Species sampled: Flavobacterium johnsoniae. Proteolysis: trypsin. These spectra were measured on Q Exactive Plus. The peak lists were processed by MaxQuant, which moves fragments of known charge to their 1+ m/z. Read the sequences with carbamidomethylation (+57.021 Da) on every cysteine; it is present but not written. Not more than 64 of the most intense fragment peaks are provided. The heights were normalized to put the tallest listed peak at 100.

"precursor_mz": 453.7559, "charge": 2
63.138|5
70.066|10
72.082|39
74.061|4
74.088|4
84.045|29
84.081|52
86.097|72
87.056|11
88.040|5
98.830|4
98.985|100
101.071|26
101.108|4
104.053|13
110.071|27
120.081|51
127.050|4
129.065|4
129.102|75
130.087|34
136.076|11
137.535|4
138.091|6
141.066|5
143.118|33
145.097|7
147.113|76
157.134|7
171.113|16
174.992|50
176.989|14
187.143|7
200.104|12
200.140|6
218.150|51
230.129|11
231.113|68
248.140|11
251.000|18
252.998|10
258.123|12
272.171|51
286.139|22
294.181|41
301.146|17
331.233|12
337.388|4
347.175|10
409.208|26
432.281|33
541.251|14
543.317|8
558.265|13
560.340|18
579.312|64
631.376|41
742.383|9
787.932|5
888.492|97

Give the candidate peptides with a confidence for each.
QFAQTIAK, probability 99%

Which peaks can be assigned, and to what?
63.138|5 ?
70.066|10 ?
72.082|39 ?
74.061|4 T immonium
74.088|4 ?
84.045|29 Q-17 immonium
84.081|52 K-17 immonium
86.097|72 L/I immonium
87.056|11 ?
88.040|5 ?
98.830|4 ?
98.985|100 ?
101.071|26 a1
101.108|4 K immonium
104.053|13 ?
110.071|27 ?
120.081|51 F immonium
127.050|4 ?
129.065|4 ?
129.102|75 y1-18
130.087|34 y1-17
136.076|11 ?
137.535|4 ?
138.091|6 ?
141.066|5 ?
143.118|33 ?
145.097|7 ?
147.113|76 y1
157.134|7 ?
171.113|16 ?
174.992|50 ?
176.989|14 ?
187.143|7 ?
200.104|12 ?
200.140|6 y2-18
218.150|51 y2
230.129|11 ?
231.113|68 ?
248.140|11 a2
251.000|18 ?
252.998|10 ?
258.123|12 b2-18
272.171|51 ?
286.139|22 ?
294.181|41 ?
301.146|17 ?
331.233|12 y3
337.388|4 ?
347.175|10 b3
409.208|26 ?
432.281|33 y4
541.251|14 ?
543.317|8 y5-17
558.265|13 b5-18
560.340|18 y5
579.312|64 ?
631.376|41 y6
742.383|9 b7-18
787.932|5 ?
888.492|97 ?